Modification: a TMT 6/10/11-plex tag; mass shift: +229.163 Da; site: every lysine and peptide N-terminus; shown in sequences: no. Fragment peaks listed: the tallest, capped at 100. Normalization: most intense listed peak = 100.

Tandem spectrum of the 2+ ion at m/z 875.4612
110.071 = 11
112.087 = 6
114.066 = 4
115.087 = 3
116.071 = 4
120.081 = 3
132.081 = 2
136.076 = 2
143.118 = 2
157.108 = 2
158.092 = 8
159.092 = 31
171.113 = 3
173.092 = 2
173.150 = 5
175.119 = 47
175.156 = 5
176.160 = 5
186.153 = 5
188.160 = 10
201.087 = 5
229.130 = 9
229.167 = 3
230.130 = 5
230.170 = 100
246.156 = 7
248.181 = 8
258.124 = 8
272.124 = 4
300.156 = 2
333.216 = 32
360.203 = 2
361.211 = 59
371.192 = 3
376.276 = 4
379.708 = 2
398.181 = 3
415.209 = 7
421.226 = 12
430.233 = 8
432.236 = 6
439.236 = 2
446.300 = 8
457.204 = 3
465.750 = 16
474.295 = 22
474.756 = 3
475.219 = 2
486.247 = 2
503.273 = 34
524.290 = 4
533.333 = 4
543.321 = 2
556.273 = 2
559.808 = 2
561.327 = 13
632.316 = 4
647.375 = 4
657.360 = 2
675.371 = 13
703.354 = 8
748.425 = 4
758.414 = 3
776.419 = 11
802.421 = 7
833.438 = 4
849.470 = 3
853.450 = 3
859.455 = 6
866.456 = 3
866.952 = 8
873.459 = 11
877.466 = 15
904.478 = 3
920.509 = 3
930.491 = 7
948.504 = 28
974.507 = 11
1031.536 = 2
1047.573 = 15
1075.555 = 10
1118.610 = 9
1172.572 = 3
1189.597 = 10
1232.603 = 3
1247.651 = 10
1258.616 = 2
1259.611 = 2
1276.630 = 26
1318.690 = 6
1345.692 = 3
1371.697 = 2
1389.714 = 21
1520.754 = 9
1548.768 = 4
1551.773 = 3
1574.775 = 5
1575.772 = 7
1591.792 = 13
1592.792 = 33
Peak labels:
175.119	y1
246.156	y2
432.236	y3
503.273	y4
632.316	y5
703.354	y6
802.421	y7
873.459	y8
974.507	y9
1075.555	y10
1189.597	y11
1276.630	y12
1389.714	y13
361.211	b1
474.295	b2
561.327	b3
675.371	b4
776.419	b5
877.466	b6
948.504	b7
1047.573	b8
1118.610	b9
1247.651	b10
1318.690	b11
157.108	y1-H2O
158.092	y1-NH3
229.130	y2-NH3
415.209	y3-NH3
486.247	y4-NH3
1172.572	y11-NH3
1258.616	y12-H2O
1259.611	y12-NH3
1371.697	y13-H2O
543.321	b3-H2O
657.360	b4-H2O
758.414	b5-H2O
859.455	b6-H2O
930.491	b7-H2O
333.216	a1
446.300	a2
533.333	a3
647.375	a4
748.425	a5
849.470	a6
920.509	a7
866.456	prec-H2O^2+
866.952	prec-NH3^2+
143.118	int. AV-CO
171.113	int. AV
173.092	int. TA
201.087	int. AE
230.130	int. AW-CO
258.124	int. AW
272.124	int. AEA
300.156	int. VAE
371.192	int. AVAE
112.087	immonium R-NH3
159.092	immonium W
230.170	intact tag
What it could be:
1. MLSNTTAVAEAWAR 99%
Molecular formula: C73[13C]4H125N20[15N]O23S; Theoretical neutral mass: 1748.9082 Da; Precursor mass error: -0.2 ppm; Organism: Homo sapiens; Precursor neutral mass: 1748.908 Da; Order not shown by the fragments: none

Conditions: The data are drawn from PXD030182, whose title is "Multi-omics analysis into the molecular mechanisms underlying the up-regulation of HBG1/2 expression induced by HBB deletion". The origin of the sample is Homo sapiens. Proteolytic enzyme: trypsin. Fragmentation: HCD; instrument: LTQ Orbitrap.